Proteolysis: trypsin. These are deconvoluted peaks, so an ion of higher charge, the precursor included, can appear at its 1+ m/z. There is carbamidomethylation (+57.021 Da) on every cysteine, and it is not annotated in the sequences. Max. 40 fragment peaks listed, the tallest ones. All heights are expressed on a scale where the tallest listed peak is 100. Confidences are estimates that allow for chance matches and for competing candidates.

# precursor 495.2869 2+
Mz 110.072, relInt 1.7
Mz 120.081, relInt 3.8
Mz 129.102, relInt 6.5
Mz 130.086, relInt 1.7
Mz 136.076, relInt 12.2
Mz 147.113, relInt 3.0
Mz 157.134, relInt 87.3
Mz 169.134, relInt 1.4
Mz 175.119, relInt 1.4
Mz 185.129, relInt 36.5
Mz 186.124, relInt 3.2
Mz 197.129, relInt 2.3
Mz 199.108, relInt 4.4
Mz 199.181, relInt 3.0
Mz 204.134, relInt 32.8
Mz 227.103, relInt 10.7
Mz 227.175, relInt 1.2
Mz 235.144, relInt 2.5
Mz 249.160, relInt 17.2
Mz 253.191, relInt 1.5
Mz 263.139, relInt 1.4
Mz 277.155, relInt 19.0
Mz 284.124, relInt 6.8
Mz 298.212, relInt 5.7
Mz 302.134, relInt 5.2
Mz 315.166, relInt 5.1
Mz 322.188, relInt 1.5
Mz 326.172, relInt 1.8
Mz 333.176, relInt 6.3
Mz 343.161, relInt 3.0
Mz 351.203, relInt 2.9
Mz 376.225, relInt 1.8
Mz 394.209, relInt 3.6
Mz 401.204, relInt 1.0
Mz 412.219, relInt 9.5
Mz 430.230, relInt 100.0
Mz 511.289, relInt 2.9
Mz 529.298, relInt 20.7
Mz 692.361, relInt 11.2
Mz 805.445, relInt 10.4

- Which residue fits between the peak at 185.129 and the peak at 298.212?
  The gap equals 113.083 and corresponds to leucine or isoleucine (L/I), which has a residue mass of 113.084.

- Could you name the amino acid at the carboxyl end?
  Residue: lysine (K).

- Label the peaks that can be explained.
  - 147.113: y1
- 204.134: y2
- 333.176: y3
- 430.230: y4
- 529.298: y5
- 692.361: y6
- 805.445: y7
- 185.129: b2
- 298.212: b3
- 129.102: y1-18
- 130.086: y1-17
- 186.124: y2-18
- 315.166: y3-18
- 412.219: y4-18
- 511.289: y5-18
- 157.134: a2
- 169.134: internal-VP-28
- 197.129: internal-VP
- 199.108: internal-PE-28
- 199.181: internal-IL-28
- 227.103: internal-PE
- 227.175: internal-IL
- 235.144: internal-YV-28
- 249.160: internal-LY-28
- 263.139: internal-YV
- 277.155: internal-LY
- 284.124: internal-PEG
- 326.172: internal-VPE
- 376.225: internal-LYV
- 136.076: imm Y

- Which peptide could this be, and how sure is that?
  AILYVPEGK
Confidence: 99%

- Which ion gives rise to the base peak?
  The signal at m/z 430.230 is annotated y4: the last 4 residues (PEGK), charge 1+.

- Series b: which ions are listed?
  b2 and b3.

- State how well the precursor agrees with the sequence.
  The calculated m/z comes out at 495.2869, for an error of -0.1 ppm.

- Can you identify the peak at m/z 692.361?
  m/z 692.361 is labelled y6, which refers to the last 6 residues (YVPEGK), charge 1+.